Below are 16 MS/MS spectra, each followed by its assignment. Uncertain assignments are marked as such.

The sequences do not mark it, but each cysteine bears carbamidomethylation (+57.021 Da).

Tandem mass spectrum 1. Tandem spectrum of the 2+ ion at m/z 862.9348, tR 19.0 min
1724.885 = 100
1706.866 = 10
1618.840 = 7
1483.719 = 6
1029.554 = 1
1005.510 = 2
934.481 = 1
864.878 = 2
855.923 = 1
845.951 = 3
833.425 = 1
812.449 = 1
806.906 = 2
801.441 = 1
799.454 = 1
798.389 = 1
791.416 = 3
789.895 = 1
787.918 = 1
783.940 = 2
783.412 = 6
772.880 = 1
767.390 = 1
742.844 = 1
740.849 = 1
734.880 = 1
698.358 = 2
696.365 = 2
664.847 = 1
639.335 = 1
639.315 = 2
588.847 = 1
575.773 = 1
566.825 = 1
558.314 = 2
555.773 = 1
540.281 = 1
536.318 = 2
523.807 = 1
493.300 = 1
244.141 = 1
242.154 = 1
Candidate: LKSNNYATHYAESVK - 90%
Precursor error: +1.2 ppm
Fragment annotation:
* 540.281 = b5-NH3
* 696.365 = y6
* 789.895 = b14++
* 791.416 = b7
* 833.425 = y7
* 934.481 = y8
* 1005.510 = y9
* 1483.719 = y13
* 1724.885 = precursor

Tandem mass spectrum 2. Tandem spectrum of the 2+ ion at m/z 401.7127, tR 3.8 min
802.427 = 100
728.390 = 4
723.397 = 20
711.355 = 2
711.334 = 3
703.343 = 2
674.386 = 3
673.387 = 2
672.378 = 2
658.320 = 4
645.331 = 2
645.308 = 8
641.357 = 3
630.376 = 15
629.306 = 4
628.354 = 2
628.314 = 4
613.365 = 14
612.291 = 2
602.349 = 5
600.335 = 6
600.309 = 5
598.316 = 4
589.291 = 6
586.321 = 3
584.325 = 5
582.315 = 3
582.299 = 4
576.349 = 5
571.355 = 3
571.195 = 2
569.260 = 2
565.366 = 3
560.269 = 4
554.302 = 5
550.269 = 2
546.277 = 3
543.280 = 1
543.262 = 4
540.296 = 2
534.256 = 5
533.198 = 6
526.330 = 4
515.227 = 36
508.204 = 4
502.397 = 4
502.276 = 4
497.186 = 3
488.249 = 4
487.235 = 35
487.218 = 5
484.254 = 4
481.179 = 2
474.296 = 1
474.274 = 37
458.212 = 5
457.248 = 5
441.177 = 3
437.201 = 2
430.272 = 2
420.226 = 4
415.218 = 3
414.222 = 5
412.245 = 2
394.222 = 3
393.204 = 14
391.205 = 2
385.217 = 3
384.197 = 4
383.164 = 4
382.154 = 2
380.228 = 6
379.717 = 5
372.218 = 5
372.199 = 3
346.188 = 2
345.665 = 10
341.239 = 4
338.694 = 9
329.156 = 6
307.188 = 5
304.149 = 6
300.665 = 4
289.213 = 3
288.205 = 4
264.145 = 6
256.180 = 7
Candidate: GDRGELR - 75%
Fragment annotation:
* 288.205 = y2
* 329.156 = b3
* 393.204 = precursor-NH3++
* 457.248 = y4-NH3
* 474.274 = y4
* 487.235 = a5
* 515.227 = b5
* 628.314 = b6
* 630.376 = y5
* 802.427 = precursor

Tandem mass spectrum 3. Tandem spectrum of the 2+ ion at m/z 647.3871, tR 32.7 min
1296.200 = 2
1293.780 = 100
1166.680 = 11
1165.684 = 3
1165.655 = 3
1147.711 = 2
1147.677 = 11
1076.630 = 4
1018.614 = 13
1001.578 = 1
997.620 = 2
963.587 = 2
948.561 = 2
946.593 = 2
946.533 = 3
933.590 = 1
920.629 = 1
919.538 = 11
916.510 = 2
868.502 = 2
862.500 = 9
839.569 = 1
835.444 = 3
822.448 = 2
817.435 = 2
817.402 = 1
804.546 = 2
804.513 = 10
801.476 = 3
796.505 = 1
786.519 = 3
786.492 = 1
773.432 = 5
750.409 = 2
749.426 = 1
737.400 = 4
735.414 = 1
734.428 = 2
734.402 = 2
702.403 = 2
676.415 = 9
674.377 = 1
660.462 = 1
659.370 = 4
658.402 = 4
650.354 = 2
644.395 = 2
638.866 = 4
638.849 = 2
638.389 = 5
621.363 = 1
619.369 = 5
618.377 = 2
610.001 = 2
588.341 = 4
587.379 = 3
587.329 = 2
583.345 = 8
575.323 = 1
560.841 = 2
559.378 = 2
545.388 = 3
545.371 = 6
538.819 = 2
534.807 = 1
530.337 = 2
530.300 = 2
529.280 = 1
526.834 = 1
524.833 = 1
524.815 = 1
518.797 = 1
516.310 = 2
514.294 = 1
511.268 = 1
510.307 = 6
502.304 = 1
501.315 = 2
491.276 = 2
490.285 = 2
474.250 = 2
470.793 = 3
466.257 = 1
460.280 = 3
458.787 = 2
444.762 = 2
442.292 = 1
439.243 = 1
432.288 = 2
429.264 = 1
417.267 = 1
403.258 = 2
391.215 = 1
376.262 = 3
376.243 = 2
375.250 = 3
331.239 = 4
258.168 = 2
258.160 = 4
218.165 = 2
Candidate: KFVDKMITLAK - 99%
Precursor error: +5.4 ppm
Fragment annotation:
* 258.160 = b2-H2O
* 331.239 = y3
* 375.250 = b3
* 432.288 = y4
* 460.280 = y8++
* 530.300 = b9-NH3++
* 538.819 = b9++
* 545.371 = y5
* 583.345 = y10++
* 618.377 = b5
* 638.389 = precursor-H2O++
* 658.402 = y6-H2O
* 676.415 = y6
* 786.492 = y7-H2O
* 804.513 = y7
* 862.500 = b7
* 919.538 = y8
* 946.533 = b8-NH3
* 1001.578 = y9-NH3
* 1018.614 = y9
* 1076.630 = b9
* 1147.677 = b10
* 1165.684 = y10
* 1293.780 = precursor

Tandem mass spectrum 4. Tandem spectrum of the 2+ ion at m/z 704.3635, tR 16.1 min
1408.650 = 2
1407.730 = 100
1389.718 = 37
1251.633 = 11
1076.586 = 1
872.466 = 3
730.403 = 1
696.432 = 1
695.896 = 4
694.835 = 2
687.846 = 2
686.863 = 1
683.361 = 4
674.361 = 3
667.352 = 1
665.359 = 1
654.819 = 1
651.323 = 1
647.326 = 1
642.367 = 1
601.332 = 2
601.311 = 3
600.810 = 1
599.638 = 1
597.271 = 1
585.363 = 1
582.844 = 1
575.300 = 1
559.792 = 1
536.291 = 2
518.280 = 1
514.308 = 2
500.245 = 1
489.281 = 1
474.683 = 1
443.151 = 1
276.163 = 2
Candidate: RVVMDRDTYPR - 90%
Precursor error: +2.5 ppm
Fragment annotation:
* 518.280 = y4-H2O
* 536.291 = y4
* 601.311 = b5
* 651.323 = y5
* 1251.633 = y10

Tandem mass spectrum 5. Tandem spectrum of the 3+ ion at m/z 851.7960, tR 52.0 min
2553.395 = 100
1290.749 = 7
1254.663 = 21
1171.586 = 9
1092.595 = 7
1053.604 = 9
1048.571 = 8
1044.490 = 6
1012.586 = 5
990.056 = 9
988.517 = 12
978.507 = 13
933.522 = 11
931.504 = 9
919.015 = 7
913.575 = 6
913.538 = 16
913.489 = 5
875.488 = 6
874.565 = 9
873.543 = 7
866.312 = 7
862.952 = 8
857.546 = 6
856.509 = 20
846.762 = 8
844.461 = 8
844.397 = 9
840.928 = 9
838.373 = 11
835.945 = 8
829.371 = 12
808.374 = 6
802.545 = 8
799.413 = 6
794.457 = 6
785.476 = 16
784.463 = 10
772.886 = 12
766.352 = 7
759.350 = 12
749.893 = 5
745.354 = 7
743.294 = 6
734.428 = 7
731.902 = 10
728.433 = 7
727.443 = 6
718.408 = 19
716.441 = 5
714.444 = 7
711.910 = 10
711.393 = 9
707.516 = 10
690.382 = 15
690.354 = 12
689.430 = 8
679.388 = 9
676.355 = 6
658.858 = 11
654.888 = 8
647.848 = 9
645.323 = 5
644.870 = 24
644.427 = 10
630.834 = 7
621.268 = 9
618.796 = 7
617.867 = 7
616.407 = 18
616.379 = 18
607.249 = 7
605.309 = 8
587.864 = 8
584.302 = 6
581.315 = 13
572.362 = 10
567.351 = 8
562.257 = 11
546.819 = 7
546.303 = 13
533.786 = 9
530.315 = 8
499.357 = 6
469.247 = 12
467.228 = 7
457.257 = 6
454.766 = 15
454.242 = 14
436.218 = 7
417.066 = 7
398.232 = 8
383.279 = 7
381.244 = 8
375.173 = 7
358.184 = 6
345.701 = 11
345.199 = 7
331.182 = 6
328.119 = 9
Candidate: ADVYRLPYLSSGGPGFALLETAKK - 90%
Precursor error: +0.9 ppm
Fragment annotation:
* 530.315 = y10-H2O++
* 546.303 = b9++
* 605.309 = b5
* 644.870 = y13++
* 679.388 = y14-H2O++
* 689.430 = y6
* 690.354 = b13++
* 731.902 = y15++
* 785.476 = y7-NH3
* 840.928 = b16++
* 856.509 = y8-NH3
* 873.543 = y8
* 978.507 = b8
* 2553.395 = precursor

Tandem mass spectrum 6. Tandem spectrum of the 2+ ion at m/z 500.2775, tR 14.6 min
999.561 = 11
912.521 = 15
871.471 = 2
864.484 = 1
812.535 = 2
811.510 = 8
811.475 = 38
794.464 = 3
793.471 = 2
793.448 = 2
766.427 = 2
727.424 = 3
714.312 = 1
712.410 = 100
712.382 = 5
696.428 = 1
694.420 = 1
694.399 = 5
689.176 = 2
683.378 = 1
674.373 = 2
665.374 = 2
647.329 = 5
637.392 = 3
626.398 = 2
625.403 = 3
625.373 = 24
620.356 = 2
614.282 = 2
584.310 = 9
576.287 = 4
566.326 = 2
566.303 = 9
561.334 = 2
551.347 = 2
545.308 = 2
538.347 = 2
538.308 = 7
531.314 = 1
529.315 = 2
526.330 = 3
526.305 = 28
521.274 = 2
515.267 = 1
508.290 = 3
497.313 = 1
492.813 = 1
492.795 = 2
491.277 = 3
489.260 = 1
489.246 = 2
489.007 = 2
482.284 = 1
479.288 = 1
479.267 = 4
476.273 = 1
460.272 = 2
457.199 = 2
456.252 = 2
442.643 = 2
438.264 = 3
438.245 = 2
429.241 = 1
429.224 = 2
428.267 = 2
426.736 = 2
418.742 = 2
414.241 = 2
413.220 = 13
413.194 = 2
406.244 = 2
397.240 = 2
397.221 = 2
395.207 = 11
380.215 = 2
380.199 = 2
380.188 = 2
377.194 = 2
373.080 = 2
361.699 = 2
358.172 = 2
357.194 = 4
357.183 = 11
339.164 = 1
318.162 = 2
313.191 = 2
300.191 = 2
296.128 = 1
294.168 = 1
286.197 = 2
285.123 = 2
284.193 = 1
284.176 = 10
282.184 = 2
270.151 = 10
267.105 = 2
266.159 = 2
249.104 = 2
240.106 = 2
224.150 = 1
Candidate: STVSVIEHK - 99%
Precursor error: +0.8 ppm
Fragment annotation:
* 270.151 = b3-H2O
* 284.176 = y2
* 313.191 = y5++
* 357.183 = b4-H2O
* 380.199 = internal IEH
* 395.207 = y3-H2O
* 397.240 = y7-H2O++
* 406.244 = y7++
* 413.220 = y3
* 429.241 = internal SVIE
* 456.252 = b5-H2O
* 479.267 = internal VIEH
* 491.277 = precursor-H2O++
* 508.290 = y4-H2O
* 526.305 = y4
* 625.373 = y5
* 694.399 = y6-H2O
* 712.410 = y6
* 793.471 = y7-H2O
* 794.464 = y7-NH3
* 811.475 = y7
* 912.521 = y8
* 999.561 = precursor

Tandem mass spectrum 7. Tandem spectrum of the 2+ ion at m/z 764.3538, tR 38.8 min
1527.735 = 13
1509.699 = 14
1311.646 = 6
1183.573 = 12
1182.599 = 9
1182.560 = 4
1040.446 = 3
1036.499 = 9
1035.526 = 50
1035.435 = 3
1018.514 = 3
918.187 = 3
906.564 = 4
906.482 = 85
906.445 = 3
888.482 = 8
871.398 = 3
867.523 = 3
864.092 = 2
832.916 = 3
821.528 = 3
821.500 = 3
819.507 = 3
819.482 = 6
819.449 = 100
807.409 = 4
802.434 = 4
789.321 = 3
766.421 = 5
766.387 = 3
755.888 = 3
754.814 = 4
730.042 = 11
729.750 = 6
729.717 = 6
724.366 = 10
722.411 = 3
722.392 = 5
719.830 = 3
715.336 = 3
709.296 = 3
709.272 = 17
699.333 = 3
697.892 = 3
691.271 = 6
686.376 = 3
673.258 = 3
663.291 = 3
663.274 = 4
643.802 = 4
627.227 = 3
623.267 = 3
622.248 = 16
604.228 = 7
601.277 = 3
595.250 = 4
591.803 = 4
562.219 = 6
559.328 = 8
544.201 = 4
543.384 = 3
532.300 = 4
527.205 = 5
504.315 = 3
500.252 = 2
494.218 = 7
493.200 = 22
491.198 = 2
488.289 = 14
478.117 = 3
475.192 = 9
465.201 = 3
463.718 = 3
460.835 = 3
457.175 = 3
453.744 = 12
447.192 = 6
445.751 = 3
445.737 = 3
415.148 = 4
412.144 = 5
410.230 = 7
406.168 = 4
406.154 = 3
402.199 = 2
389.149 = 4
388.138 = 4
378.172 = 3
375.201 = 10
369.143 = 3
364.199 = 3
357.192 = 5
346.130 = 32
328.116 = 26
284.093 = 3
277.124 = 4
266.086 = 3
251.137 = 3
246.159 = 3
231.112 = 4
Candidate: DTEFESPYALEAR - 99%
Precursor error: +2.7 ppm
Fragment annotation:
* 246.159 = y2
* 277.124 = internal EF
* 328.116 = b3-H2O
* 346.130 = b3
* 357.192 = y3-H2O
* 375.201 = y3
* 378.172 = internal TEF
* 406.168 = internal EFE
* 410.230 = y7++
* 453.744 = y8++
* 475.192 = b4-H2O
* 488.289 = y4
* 493.200 = b4
* 559.328 = y5
* 591.803 = y10++
* 604.228 = b5-H2O
* 622.248 = b5
* 691.271 = b6-H2O
* 709.272 = b6
* 722.392 = y6
* 802.434 = y7-NH3
* 819.449 = y7
* 888.482 = y8-H2O
* 906.482 = y8
* 1018.514 = y9-NH3
* 1035.526 = y9
* 1040.446 = b9
* 1182.599 = y10
* 1311.646 = y11

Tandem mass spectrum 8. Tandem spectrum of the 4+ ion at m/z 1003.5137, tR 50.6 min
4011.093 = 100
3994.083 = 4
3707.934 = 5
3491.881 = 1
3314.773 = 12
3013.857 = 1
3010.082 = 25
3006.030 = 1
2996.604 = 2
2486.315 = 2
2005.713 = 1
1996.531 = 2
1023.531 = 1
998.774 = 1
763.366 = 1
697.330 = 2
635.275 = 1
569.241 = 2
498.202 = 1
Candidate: ASHDSAKPPGSEPILFRQPTAGLQFQQVFLKDTDER - 60%
Fragment annotation:
* 498.202 = b5
* 569.241 = b6
* 635.275 = y5
* 697.330 = b7
* 763.366 = y6
* 1023.531 = y8
* 2486.315 = b24
* 3314.773 = y29
* 3491.881 = b32
* 3707.934 = b34
* 4011.093 = precursor

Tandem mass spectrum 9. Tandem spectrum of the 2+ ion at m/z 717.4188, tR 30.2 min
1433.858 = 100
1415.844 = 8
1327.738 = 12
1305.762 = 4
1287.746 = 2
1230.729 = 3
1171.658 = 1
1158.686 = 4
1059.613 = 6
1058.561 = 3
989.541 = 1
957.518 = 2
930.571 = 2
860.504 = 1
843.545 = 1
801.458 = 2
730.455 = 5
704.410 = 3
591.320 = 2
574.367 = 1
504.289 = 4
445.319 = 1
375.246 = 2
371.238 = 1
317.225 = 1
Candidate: KFVESLGVEKIGK - 99%
Precursor error: -4.1 ppm
Fragment annotation:
* 317.225 = y3
* 375.246 = b3
* 445.319 = y4
* 504.289 = b4
* 574.367 = y5
* 591.320 = b5
* 704.410 = b6
* 730.455 = y7
* 843.545 = y8
* 860.504 = b8
* 930.571 = y9
* 989.541 = b9
* 1059.613 = y10
* 1158.686 = y11
* 1230.729 = b11
* 1287.746 = b12
* 1305.762 = y12
* 1433.858 = precursor

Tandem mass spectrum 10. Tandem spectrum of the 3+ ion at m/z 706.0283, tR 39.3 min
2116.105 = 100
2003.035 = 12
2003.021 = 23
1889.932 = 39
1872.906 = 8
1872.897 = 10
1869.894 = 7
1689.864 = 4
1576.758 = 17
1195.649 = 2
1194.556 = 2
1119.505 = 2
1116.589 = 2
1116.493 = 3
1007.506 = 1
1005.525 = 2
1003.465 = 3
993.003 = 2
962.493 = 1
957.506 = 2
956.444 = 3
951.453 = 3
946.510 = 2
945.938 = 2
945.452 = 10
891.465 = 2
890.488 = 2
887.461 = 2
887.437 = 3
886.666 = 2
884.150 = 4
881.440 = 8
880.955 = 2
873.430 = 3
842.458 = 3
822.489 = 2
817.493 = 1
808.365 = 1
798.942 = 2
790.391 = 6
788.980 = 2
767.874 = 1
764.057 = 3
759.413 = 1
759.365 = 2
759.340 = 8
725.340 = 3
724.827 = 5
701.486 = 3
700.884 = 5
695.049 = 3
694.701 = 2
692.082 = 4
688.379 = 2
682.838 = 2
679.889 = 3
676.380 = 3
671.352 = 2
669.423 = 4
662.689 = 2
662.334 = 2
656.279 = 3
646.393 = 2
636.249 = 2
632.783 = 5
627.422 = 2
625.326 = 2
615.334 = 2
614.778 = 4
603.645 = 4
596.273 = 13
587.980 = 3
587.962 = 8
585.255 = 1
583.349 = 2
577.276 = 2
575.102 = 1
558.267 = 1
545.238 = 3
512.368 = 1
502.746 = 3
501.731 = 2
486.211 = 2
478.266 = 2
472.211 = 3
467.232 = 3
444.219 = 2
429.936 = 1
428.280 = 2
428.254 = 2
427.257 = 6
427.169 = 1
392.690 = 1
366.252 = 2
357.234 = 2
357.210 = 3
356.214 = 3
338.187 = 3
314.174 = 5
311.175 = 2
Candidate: ILEAIKANFNDKYEEYR - 99%
Precursor error: -0.3 ppm
Fragment annotation:
* 314.174 = internal LEA
* 338.187 = y2
* 356.214 = b3
* 427.257 = b4
* 444.219 = y6++
* 467.232 = y3
* 501.731 = y7++
* 596.273 = y4
* 615.334 = b11++
* 724.827 = y11++
* 759.340 = y5
* 880.955 = b15-H2O++
* 881.440 = b15-NH3++
* 887.437 = y6
* 945.452 = y15++
* 962.493 = b16-H2O++
* 993.003 = y16-H2O++
* 1116.493 = y8
* 1576.758 = y12
* 1689.864 = y13
* 1872.897 = y15-NH3
* 1889.932 = y15
* 2003.021 = y16

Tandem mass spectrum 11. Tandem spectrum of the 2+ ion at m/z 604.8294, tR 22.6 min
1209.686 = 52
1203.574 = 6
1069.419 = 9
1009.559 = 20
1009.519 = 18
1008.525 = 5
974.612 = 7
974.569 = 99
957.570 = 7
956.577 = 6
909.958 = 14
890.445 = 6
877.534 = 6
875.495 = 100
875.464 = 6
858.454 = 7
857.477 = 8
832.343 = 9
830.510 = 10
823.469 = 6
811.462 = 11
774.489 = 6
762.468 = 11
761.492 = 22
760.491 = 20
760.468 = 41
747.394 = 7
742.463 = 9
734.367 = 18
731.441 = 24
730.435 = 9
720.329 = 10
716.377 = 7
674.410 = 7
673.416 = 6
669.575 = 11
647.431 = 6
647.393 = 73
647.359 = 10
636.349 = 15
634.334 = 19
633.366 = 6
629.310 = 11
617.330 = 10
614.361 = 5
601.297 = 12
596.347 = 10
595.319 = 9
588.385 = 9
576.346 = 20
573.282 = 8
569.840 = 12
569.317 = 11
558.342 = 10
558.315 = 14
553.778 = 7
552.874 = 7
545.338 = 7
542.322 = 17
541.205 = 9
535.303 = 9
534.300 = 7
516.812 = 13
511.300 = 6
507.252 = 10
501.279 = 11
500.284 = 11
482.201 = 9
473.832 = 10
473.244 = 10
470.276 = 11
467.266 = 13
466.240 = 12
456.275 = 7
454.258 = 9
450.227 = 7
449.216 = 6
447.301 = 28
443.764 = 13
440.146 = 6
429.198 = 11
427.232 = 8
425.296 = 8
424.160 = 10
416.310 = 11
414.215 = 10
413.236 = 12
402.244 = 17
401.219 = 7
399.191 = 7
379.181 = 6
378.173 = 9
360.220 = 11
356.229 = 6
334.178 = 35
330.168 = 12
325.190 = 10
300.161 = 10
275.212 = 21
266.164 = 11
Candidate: AYVDIAETAKK - 99%
Precursor error: -0.5 ppm
Fragment annotation:
* 275.212 = y2
* 300.161 = internal DIA
* 334.178 = b3
* 378.173 = internal YVD
* 447.301 = y4
* 449.216 = b4
* 558.342 = y5-H2O
* 569.317 = y10++
* 576.346 = y5
* 742.463 = y7-H2O
* 760.468 = y7
* 857.477 = y8-H2O
* 875.495 = y8
* 974.569 = y9

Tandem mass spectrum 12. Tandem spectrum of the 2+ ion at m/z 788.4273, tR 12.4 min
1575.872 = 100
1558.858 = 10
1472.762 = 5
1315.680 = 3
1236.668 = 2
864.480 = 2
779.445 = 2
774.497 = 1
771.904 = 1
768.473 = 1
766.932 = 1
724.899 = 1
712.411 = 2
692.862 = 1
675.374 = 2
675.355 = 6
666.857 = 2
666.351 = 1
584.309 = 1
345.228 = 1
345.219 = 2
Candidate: LINQDKNKYNTPK - 90%
Precursor error: -1.0 ppm
Fragment annotation:
* 345.219 = y3
* 584.309 = b5
* 666.351 = y11-H2O++
* 666.857 = b11++
* 675.355 = y11++
* 712.411 = b6
* 864.480 = y7
* 1315.680 = b11-NH3
* 1575.872 = precursor

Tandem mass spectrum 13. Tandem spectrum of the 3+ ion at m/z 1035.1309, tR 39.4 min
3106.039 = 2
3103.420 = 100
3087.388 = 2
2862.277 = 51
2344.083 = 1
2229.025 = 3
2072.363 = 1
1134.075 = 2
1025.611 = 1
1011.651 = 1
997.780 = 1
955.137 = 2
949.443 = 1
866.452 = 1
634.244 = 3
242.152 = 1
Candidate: IQPEEYDPDEYAIQRNEDESSSYGLR - 60%
Fragment annotation:
* 242.152 = b2
* 2229.025 = y19
* 2862.277 = y24

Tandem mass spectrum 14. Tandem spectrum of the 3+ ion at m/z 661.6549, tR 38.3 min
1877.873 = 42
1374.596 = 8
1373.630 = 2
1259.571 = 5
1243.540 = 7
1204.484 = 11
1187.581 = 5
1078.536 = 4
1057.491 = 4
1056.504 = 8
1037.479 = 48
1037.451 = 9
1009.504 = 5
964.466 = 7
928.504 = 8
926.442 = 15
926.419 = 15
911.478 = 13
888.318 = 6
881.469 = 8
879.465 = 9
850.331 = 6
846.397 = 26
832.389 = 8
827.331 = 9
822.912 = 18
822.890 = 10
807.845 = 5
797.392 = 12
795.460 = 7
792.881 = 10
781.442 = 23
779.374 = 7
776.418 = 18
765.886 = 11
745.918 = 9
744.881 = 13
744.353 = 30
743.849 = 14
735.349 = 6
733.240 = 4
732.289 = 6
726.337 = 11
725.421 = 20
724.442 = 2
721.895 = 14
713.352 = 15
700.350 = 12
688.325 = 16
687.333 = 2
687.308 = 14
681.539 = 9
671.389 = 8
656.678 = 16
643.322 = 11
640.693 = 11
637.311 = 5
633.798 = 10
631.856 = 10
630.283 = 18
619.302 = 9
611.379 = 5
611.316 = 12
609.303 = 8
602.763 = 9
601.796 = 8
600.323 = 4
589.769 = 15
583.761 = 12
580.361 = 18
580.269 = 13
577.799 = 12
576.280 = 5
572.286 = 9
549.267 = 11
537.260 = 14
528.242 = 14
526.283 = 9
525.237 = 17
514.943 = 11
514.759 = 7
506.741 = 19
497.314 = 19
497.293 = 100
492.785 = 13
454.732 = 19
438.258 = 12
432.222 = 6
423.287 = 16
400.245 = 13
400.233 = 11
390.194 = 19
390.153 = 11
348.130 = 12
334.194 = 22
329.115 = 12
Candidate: EGLRDPEEEFGNLPPGAR - 90%
Precursor error: -3.3 ppm
Fragment annotation:
* 390.194 = b7-H2O++
* 400.233 = y4
* 438.258 = b4-H2O
* 497.293 = y5
* 528.242 = b9++
* 630.283 = b11++
* 687.308 = b12++
* 735.349 = b13-NH3++
* 743.849 = b13++
* 779.374 = b7-H2O
* 781.442 = y8
* 797.392 = b7
* 832.389 = b15-NH3++
* 911.478 = y9-NH3
* 926.419 = b8
* 928.504 = y9
* 1037.451 = b9-H2O
* 1259.571 = b11
* 1373.630 = b12

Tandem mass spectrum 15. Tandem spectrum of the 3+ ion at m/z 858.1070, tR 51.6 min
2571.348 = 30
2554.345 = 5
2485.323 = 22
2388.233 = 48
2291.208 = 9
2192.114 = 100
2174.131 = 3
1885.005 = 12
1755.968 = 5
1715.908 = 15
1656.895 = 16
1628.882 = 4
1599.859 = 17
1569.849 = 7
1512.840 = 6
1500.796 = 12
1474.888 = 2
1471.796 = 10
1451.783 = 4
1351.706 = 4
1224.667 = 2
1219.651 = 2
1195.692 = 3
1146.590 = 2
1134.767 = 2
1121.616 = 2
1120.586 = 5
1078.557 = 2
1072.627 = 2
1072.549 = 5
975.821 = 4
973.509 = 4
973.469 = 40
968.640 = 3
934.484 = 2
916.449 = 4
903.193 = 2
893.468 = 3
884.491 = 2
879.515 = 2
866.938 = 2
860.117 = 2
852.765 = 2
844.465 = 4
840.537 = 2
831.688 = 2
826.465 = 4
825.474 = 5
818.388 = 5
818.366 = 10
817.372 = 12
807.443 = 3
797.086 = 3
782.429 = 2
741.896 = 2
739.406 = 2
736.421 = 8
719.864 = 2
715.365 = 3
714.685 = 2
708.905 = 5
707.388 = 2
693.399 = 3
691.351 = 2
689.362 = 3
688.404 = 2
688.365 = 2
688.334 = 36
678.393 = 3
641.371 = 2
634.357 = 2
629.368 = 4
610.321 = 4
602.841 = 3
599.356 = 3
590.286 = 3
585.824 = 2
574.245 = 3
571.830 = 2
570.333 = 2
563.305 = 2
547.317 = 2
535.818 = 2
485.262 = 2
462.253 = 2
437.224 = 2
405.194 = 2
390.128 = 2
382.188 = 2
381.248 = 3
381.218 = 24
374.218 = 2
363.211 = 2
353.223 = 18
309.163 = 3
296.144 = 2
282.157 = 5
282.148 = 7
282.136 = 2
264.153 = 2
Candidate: SPPVPSLFGKDVEFVGVEPEGTER - 99%
Precursor error: +5.2 ppm
Fragment annotation:
* 282.148 = b3
* 296.144 = y5++
* 353.223 = a4
* 363.211 = b4-H2O
* 381.218 = b4
* 563.305 = b11++
* 641.371 = internal PVPSLF
* 678.393 = b7
* 688.334 = y6
* 715.365 = y13-H2O++
* 741.896 = b14-H2O++
* 807.443 = b8-H2O
* 817.372 = y7
* 916.449 = y8
* 934.484 = b18-NH3++
* 973.469 = y9
* 1072.549 = y10
* 1224.667 = b12
* 1500.796 = b14
* 1599.859 = b15
* 1628.882 = a16
* 1656.895 = b16
* 1755.968 = b17
* 1885.005 = b18
* 2192.114 = y20
* 2291.208 = y21
* 2388.233 = y22

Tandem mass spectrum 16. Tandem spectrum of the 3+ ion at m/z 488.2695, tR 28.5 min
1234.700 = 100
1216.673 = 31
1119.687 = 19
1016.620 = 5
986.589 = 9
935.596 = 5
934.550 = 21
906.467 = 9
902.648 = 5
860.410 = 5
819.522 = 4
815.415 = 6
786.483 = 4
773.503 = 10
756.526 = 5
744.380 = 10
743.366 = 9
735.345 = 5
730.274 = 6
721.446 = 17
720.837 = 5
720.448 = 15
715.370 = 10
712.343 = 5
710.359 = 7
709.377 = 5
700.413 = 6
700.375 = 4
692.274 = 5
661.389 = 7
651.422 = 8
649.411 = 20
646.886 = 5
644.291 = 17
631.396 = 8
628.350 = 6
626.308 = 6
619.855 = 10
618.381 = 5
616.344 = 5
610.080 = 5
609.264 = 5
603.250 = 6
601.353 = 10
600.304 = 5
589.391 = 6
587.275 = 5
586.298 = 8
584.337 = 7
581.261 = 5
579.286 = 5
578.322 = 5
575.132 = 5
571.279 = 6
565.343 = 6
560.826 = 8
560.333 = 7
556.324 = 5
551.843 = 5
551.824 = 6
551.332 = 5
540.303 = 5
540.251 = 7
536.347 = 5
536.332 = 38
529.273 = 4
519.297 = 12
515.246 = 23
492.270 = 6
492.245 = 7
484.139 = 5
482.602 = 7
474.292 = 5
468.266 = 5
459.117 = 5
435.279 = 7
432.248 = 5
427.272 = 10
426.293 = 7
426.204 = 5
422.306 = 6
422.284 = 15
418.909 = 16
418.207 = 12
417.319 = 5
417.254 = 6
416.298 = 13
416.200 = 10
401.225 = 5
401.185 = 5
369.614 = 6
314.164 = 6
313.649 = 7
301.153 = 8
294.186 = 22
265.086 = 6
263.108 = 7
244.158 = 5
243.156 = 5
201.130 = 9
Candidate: DIDGKDVALNKFK - 99%
Precursor error: +2.7 ppm
Fragment annotation:
* 294.186 = y2
* 301.153 = internal DGK
* 313.649 = b6-H2O++
* 422.284 = y3
* 427.272 = internal ALNK
* 482.602 = precursor-NH3+++
* 519.297 = y4-NH3
* 529.273 = b5
* 536.332 = y4
* 551.332 = y10-H2O++
* 551.824 = y10-NH3++
* 560.333 = y10++
* 644.291 = b6
* 649.411 = y5
* 715.370 = a7
* 720.448 = y6
* 743.366 = b7
* 819.522 = y7
* 934.550 = y8
* 1119.687 = y10
* 1216.673 = y11-H2O
* 1234.700 = y11

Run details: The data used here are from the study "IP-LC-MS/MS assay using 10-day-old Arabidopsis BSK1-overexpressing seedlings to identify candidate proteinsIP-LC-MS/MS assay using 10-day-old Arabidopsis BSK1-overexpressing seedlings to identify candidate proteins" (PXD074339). The sample originates from Arabidopsis thaliana. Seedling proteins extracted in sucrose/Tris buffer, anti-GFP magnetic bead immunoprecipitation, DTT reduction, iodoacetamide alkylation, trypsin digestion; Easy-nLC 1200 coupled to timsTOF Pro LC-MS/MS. The sample: material: seedlings; time: 10 days; extract: anti-GFP immunoprecipitation. Cleaved with trypsin. Spectra were acquired by CID fragmentation; the instrument was timsTOF Pro.